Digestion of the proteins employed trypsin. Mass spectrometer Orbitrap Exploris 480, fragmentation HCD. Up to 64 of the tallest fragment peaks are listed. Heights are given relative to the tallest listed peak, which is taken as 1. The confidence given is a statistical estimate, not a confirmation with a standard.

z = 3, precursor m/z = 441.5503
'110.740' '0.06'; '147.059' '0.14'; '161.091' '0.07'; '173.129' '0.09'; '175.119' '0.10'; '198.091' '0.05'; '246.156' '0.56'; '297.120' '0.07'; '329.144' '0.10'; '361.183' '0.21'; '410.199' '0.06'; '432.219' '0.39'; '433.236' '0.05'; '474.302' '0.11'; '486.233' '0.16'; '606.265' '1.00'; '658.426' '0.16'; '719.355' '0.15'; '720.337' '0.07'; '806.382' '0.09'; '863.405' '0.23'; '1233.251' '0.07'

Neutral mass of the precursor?
1321.629 Da = 3 × (m/z − 1.00728).

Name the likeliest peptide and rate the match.
TSASIGSLC(+71.04)ADAR 0.90

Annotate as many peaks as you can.
606.27: y5
246.16: y2
432.22: y4
863.41: y8
361.18: y3
719.36: y6
329.14: b4-H2O
175.12: y1
806.38: y7
161.09: a2

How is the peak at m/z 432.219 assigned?
At m/z 432.219 the ion is y4, which denotes the last 4 residues (ADAR), charge 1+.

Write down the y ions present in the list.
y1, y2, y3, y4, y5, y6, y7 and y8.

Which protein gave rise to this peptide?
Myelin proteolipid protein (Plp1, P60203), residues 193 to 205 (other genes whose proteins hold it: 2).